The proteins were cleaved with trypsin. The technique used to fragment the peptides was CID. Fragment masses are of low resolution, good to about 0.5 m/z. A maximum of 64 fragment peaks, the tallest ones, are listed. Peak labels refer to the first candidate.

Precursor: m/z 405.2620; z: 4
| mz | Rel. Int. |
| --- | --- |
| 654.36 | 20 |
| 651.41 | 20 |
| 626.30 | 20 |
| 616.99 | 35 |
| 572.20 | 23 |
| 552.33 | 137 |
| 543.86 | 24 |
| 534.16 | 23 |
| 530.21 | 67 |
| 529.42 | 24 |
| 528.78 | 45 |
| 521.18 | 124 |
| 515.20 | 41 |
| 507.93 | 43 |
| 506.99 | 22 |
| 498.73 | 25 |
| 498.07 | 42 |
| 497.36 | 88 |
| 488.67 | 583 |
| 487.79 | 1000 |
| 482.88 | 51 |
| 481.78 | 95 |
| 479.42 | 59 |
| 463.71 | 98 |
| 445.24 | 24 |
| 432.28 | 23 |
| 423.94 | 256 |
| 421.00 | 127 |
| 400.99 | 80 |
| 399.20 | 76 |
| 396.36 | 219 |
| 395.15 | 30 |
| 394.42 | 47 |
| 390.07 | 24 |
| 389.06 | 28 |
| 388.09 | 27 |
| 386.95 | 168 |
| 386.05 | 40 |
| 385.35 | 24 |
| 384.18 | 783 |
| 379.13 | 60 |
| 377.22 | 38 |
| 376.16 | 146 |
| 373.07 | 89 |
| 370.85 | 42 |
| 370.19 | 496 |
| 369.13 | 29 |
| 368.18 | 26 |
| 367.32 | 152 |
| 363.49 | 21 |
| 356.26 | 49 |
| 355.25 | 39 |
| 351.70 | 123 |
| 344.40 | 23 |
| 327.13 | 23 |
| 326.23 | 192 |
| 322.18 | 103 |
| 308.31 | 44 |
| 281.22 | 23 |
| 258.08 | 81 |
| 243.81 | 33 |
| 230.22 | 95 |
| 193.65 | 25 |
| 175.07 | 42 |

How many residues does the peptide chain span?
Its length is 8 residues.

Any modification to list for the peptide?
Yes (a TMT 6/10/11-plex tag on the N-terminus, a TMT 6/10/11-plex tag on K7 and a TMT 6/10/11-plex tag on K8).

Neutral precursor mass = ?
A neutral mass of 1617.019 Da follows from (m/z − 1.00728) × 4.

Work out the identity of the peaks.
376.16 -> y1+ | 367.32 -> y2++ | 423.94 -> y3++ | 326.23 -> y4+++ | 552.33 -> y6++ | 258.08 -> b2++ | 322.18 -> b4++ | 386.95 -> b5++ | 497.36 -> b2-H2O+ | 400.99 -> p-H2O++++ | 377.22 -> y1+ M+1

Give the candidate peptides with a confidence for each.
[+229.1629]-REAGEIK[+229.1629]K[+229.1629]
How sure: 99%

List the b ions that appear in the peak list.
b2, b4 and b5.

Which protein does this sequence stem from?
Ubiquitin carboxyl-terminal hydrolase 45 (Usp45, Q8K387), residues 173 to 180.

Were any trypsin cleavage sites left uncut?
2, namely after R1 and K7.